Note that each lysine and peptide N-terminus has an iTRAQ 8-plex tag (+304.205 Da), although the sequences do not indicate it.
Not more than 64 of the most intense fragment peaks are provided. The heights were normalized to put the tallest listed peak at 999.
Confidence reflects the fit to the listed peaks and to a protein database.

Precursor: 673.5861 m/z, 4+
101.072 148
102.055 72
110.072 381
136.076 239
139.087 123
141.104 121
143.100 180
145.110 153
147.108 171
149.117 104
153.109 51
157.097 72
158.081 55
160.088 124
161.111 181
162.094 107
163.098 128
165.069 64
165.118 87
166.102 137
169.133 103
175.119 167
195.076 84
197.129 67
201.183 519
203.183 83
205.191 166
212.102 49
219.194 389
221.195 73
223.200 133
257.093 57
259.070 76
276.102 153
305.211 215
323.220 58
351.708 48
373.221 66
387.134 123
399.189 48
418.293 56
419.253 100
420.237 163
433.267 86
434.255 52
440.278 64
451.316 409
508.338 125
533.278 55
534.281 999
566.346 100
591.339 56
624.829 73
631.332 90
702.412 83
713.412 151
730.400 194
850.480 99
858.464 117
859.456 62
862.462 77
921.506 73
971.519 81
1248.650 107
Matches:
1. DNPVQM(ox)QYFPTEAHFDK | almost certain
Modified residues: oxidation on M6
Calculated monoisotopic mass: 2690.3260 Da
Explained intensity: 43%
Bonds covered: 11 of 16
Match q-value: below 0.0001
From protein: Sodium/potassium-transporting ATPase subunit beta (A0A3Q1F2J2)
Precursor neutral mass: 2690.315 Da
Order not fixed by the main ion series: M6-F9, P10-E12
Peak annotations: 451.32: y1 | 566.35: y2 | 713.41: y3 | 850.48: y4 | 921.51: y5 | 1248.65: y8 | 624.83: y8^2 | 420.24: b1 | 534.28: b2 | 631.33: b3 | 730.40: b4 | 858.46: b5 | 702.41: a4 | 399.19: PTEA internal | 101.07: imm(Q) | 102.06: imm(E) | 110.07: imm(H) | 136.08: imm(Y) | 305.21: tag ion

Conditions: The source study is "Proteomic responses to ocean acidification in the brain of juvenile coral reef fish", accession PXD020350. Origin (species): Acanthochromis polyacanthus. Peptides were produced with trypsin as the protease. The measurements were made on Q Exactive HF.